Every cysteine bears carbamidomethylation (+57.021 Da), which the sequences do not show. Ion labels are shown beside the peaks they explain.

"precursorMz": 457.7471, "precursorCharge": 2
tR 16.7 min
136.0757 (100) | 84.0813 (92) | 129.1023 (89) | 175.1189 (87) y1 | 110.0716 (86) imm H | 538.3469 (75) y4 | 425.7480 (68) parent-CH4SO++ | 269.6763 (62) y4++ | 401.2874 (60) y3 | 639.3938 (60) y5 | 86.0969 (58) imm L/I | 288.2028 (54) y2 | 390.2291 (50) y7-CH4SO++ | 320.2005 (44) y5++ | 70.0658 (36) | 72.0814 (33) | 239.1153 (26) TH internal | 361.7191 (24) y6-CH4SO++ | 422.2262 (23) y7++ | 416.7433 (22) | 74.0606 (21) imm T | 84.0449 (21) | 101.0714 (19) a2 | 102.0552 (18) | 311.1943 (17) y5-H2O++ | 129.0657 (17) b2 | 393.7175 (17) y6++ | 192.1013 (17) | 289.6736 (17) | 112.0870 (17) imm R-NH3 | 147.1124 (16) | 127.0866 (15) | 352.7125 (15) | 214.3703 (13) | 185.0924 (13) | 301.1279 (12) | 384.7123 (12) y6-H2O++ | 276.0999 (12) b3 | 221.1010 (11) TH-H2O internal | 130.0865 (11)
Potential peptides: {"AGM[+15.9949]THILR": "firm, 99%"}
PTMs: oxidation on M3
Precursor mass error: -0.8 ppm
Intensity explained: 63%
Bonds covered: 7 of 7
Taxon: Dreissena polymorpha
Precursor neutral mass: 913.480 Da
Order not fixed by the main ion series: none

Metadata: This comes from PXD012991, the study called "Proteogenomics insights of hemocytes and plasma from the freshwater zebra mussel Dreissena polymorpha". Sample: Dreissena polymorpha. Enzyme used for proteolysis: trypsin. Instrument | Q Exactive.